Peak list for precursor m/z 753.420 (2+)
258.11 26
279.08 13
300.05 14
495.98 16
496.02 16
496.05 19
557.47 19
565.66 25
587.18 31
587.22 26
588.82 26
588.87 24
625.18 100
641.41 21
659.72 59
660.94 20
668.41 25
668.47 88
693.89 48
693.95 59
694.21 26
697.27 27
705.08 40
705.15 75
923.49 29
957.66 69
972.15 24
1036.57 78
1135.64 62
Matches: {"GAEIVIFRPSTSTK": 0.90}
Theoretical neutral mass: 1504.8249 Da; Matched intensity: 18%; Bonds covered: 4 of 13; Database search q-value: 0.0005; Protein: Uncharacterized protein (SS50377_19152, V6LAF3); Residues: 400-413; Precursor neutral mass: 1504.825 Da; Order taken from the database: G1-E3, F7-K14
Fragment ions: 1036.57 y_9, 1135.64 y_10, 923.49 y_8, 258.11 b_3

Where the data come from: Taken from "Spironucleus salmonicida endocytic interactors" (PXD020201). Organism(s): Spironucleus salmonicida. Recorded for this sample: extract: native anti-HA co-immunoprecipitation eluate. Proteolytic enzyme: trypsin. Tandem mass spectra were obtained on Orbitrap Fusion Lumos.